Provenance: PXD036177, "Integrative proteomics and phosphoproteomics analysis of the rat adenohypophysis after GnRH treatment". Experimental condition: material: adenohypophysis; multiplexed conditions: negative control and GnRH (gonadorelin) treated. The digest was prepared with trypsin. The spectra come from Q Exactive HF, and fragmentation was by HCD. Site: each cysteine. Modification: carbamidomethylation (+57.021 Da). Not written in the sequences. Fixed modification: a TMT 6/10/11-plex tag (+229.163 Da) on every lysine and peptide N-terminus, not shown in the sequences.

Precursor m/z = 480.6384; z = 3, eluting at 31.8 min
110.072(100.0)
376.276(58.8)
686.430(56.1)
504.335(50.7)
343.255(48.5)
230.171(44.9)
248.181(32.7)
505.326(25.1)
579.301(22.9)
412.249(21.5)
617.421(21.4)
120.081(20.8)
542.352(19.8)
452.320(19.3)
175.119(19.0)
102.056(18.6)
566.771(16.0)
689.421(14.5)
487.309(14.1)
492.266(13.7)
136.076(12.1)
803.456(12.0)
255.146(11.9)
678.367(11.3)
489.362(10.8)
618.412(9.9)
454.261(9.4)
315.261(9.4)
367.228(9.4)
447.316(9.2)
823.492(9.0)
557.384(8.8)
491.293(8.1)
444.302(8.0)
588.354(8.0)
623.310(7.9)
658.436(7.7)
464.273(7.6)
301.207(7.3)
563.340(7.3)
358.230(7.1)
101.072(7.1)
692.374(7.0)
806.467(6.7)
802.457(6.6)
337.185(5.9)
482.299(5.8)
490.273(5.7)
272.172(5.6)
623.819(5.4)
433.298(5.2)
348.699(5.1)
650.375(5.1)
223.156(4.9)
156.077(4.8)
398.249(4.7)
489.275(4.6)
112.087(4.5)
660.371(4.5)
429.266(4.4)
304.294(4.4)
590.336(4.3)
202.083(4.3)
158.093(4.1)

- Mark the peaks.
  y(1): 376.28
y(2): 504.34
y(3): 617.42
b(1): 343.26
b(2): 444.30
b(3): 557.38
b(4): 686.43
b(5): 823.49
b(5)^2: 412.25
y(2)-NH3: 487.31
a(1): 315.26
a(4): 658.44
Imm-Q: 101.07
Imm-E: 102.06
Imm-H: 110.07
whole tag: 230.17

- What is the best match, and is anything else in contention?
  LTLEHIQK (confidence 0.99)

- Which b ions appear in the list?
  b1, b2, b3, b4 and b5.